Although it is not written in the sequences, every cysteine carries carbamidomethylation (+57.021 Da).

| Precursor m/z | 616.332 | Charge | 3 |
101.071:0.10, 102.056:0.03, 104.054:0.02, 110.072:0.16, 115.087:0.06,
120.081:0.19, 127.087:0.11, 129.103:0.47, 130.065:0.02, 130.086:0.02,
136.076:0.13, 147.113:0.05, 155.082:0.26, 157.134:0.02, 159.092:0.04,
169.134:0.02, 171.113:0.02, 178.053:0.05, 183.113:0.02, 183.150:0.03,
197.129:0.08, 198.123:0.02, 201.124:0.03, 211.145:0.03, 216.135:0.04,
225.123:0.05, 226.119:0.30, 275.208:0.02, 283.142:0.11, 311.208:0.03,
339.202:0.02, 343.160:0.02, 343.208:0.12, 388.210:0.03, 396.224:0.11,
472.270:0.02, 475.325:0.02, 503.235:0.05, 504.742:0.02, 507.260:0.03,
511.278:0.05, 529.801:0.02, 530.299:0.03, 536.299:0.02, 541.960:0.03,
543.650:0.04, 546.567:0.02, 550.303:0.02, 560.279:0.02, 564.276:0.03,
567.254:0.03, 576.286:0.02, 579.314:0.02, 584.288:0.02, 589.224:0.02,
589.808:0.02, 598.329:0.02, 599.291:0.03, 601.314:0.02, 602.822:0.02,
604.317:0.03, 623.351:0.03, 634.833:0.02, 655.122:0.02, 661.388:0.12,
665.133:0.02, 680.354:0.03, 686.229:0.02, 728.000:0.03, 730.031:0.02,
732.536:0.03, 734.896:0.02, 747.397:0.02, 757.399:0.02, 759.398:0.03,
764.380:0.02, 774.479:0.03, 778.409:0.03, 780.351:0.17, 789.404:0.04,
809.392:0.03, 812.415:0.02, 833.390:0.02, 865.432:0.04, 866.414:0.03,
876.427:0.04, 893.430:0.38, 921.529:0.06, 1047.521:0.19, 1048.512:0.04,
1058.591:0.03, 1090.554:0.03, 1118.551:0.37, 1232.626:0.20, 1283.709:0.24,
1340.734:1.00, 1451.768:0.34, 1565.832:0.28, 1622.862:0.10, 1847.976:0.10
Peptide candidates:
1. (pyro)-QLGPQGPQHFIADLSKK, 99%
Molecular formula: C84H131N23O24 | Backbone bonds with an ion: 12 of 16 | Protein's organism: Mus musculus | Neutral mass: 1845.974 Da | Residues the ladder does not order: Q1-L2, P7-Q8, A12-D13, L14-S15
Annotated peaks: {"147.113": "y1", "275.208": "y2", "475.325": "y4", "661.388": "y6", "774.479": "y7", "921.529": "y8", "1058.591": "y9", "529.801": "y9++", "1283.709": "y11", "1340.734": "y12", "734.896": "y13++", "1565.832": "y14", "1622.862": "y15", "225.123": "b2", "507.260": "b5", "564.276": "b6", "129.103": "y1-H2O", "130.086": "y1-NH3", "1451.768": "y13-NH3", "197.129": "a2", "283.142": "internal-GPQ", "396.224": "internal-LGPQ", "101.071": "imm Q", "110.072": "imm H", "120.081": "imm F"}

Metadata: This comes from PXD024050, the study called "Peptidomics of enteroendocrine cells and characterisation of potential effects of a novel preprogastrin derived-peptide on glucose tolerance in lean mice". The biological source of the sample is Mus musculus. Enzyme field: none; sample not digested. The measurements were made on Q Exactive.